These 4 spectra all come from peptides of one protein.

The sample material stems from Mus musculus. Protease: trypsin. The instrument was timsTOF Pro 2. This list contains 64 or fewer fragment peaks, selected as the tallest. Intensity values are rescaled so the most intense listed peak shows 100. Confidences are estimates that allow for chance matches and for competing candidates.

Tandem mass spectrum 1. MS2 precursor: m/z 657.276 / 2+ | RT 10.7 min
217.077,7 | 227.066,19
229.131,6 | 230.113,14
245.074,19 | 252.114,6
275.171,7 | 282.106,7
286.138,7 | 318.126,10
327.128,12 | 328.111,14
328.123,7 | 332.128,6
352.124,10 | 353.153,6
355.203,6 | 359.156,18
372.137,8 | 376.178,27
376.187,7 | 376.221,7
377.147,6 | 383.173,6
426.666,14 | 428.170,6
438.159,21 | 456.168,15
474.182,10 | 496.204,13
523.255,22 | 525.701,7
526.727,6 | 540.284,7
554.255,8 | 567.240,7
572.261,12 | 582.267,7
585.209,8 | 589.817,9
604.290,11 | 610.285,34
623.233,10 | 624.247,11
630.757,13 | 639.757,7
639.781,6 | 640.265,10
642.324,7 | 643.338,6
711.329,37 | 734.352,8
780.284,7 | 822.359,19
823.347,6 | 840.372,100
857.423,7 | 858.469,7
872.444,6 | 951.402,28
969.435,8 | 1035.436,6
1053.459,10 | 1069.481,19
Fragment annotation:
y3 +NDK 376.187
y4 +F 523.255
y5 +S 610.285
y6 +T 711.329
y7 +E 840.372
y9 +TQ 1069.481
b2 +ED 245.074
b4 +TQ 474.182
y3-17 359.156
y7-18 822.359
y7-17 823.347
y8-17 951.402
y9-17^2 526.727
b2-18 227.066
b3-18 328.111
b4-18 456.168
b5-18 585.209
a3 318.126
TQ internal 230.113
FND internal 377.147
First choice: EDTQETSFNDK
Estimated probability: 99%

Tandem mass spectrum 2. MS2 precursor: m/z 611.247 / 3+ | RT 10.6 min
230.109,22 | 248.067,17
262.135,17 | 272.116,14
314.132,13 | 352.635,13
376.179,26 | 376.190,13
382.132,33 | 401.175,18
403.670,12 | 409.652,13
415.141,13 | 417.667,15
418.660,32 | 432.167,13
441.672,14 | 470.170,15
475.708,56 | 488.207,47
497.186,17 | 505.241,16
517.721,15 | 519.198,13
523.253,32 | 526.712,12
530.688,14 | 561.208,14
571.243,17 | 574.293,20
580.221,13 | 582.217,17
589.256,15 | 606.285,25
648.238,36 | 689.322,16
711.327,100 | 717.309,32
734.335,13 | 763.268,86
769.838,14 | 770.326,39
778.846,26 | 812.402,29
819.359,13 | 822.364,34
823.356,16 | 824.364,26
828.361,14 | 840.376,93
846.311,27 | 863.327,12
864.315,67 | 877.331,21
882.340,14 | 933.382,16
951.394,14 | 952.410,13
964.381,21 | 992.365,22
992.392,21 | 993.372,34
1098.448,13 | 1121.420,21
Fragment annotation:
y2 +DK 262.135
y3 +N 376.179
y4 +F 523.253
y6 +TS 711.327
y7 +E 840.376
y13^2 778.846
b4 519.198
b5 +E 648.238
b6 +D 763.268
b6^2 382.132
b7 +T 864.315
b8 +Q 992.365
b9 +E 1121.420
b9^2 561.208
y4-18 505.241
y7-18 822.364
y7-17 823.356
y8-17 951.394
y8-18^2 475.708
y13-18^2 769.838
y13-17^2 770.326
b7-18 846.311
a2 248.067
a8 964.381
RED internal 401.175
SRED internal 488.207
First choice: DC[Carbamidomethyl]SREDTQETSFNDK
Estimated probability: 99%

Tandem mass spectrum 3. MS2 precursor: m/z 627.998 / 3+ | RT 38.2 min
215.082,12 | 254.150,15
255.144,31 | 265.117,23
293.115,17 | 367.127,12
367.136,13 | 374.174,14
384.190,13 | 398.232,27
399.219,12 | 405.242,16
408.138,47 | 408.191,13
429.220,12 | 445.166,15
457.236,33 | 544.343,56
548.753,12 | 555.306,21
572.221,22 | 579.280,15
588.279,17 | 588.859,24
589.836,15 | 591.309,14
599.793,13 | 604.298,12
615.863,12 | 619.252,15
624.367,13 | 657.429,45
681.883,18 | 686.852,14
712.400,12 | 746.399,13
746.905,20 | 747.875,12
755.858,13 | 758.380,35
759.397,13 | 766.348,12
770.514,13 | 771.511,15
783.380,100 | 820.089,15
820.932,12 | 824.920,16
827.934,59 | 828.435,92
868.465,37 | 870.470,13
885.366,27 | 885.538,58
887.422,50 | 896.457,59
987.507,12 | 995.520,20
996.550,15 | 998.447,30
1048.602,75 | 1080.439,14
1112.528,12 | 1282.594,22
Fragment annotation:
y5 544.343
y6 +I 657.429
y7 +I 770.514
y8 +D 885.538
y9 +Y 1048.602
y10^2 +K 588.859
y11^2 +A 624.367
y12^2 +D 681.883
y13^2 +E 746.399
y14^2 +Y 827.934
y11-17^2 615.863
b3-17 374.174
YED internal 408.138
y13^2 iso1 746.905
y14^2 iso1 828.435
First choice: NIYEDAKYDIIGNILK
Estimated probability: 99%

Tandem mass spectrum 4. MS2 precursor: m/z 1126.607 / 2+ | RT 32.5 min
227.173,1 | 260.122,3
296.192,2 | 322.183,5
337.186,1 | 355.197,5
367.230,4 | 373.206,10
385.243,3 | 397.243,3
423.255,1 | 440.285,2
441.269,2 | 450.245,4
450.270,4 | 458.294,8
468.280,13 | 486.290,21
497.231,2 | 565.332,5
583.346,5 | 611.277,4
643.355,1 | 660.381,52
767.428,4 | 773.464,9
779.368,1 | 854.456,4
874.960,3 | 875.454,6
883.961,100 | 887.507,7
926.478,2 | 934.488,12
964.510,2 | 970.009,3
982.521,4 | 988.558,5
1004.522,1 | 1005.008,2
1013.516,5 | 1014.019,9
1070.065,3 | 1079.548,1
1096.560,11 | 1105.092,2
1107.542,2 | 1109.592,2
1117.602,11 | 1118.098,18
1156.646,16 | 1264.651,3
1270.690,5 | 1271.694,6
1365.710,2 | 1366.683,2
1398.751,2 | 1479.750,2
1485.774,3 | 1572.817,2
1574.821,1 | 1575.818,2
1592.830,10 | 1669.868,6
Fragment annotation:
y2 +FR 322.183
y3 +Q 450.245
y5 +PL 660.381
y6 +I 773.464
y7 +N 887.507
y8 +T 988.558
y10 +PA 1156.646
y11 +N 1270.690
y12 +Q 1398.751
y13 +S 1485.774
y14 +S 1572.817
y15 +P 1669.868
y16^2 +P 883.961
y17^2 +T 934.488
y18^2 +A 970.009
y19^2 +S 1013.516
y20^2 +L 1070.065
b2 +LL 227.173
b4 +SA 385.243
b5 +T 486.290
b6 +P 583.346
b8 +PS 767.428
b9 +S 854.456
b10 +Q 982.521
b11 +N 1096.560
b13 +PA 1264.651
b14 +T 1365.710
b15 +N 1479.750
b16 +I 1592.830
y5-17 643.355
y16-18^2 874.960
y16-17^2 875.454
y19-18^2 1004.522
y19-17^2 1005.008
b3-18 296.192
b4-18 367.230
b5-18 468.280
b6-18 565.332
b10-18 964.510
b11-17 1079.548
b16-18 1574.821
b16-17 1575.818
a5 458.294
parent-18^2 1117.602
parent-17^2 1118.098
SAT internal 260.122
LSAT internal 373.206
PPSSQ internal 497.231
PPSSQN internal 611.277
y19^2 iso1 1014.019
y11 iso1 1271.694
First choice: LLSATPPSSQNPATNIPLQFR
Estimated probability: 99%

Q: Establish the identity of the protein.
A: Neutrophilic granule protein (Ngp, O08692).

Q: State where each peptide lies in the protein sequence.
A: LLSATPPSSQNPATNIPLQFR (50-70), DCSREDTQETSFNDK (118-132), EDTQETSFNDK (122-132), NIYEDAKYDIIGNILK (150-165).

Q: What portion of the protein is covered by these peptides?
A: 31%, that is 52 of 167 residues.